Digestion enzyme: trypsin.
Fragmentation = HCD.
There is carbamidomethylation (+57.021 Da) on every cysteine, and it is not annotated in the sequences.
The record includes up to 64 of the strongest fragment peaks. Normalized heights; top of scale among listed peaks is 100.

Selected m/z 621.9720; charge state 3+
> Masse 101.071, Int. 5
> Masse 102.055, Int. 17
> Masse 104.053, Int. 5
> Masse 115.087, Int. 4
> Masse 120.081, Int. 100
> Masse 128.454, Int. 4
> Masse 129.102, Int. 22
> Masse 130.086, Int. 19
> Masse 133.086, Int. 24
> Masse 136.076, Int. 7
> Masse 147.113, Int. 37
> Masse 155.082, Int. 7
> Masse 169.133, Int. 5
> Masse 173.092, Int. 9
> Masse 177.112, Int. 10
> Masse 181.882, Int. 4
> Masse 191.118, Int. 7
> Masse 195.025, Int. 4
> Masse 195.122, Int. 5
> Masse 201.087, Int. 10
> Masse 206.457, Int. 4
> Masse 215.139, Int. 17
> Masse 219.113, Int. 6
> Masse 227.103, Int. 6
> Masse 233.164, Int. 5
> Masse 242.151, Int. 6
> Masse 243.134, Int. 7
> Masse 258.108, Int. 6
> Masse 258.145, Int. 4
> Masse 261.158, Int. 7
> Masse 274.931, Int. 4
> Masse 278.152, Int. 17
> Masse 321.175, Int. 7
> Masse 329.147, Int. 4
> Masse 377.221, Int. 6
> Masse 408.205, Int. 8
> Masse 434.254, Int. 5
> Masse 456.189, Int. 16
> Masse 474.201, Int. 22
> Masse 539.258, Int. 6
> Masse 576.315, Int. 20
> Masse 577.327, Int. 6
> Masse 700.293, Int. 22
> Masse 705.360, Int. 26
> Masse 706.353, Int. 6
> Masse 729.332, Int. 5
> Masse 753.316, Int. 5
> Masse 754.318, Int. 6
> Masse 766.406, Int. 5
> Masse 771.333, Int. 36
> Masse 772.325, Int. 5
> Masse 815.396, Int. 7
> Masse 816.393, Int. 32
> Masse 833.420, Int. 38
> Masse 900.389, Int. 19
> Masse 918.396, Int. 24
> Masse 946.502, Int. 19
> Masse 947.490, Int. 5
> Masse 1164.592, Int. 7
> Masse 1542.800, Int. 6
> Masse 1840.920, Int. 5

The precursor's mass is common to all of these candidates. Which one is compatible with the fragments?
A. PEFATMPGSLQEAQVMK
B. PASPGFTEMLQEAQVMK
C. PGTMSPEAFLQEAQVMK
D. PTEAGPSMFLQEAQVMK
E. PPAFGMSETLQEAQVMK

PGTMSPEAFLQEAQVMK, option C.

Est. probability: 99%
Ion assignments: 101.07 [Imm-Q] | 102.06 [Imm-E] | 104.05 [Imm-M] | 120.08 [Imm-F] | 129.10 [y1-18] | 130.09 [y1-17] | 147.11 [y1] | 155.08 [b2] | 173.09 [int. EA-28] | 191.12 [int. AF-28] | 201.09 [int. EA] | 219.11 [int. AF] | 227.10 [int. PE] | 233.16 [int. FL-28] | 242.15 [int. LQ] | 258.11 [int. QE] | 261.16 [int. FL] | 278.15 [y2] | 329.15 [int. QEA] | 377.22 [y3] | 408.21 [y7-18^2] | 456.19 [b5-18] | 474.20 [b5] | 576.32 [y5] | 700.29 [b7] | 705.36 [y6] | 753.32 [b8-18] | 771.33 [b8] | 816.39 [y7-17] | 833.42 [y7] | 900.39 [b9-18] | 918.40 [b9] | 946.50 [y8]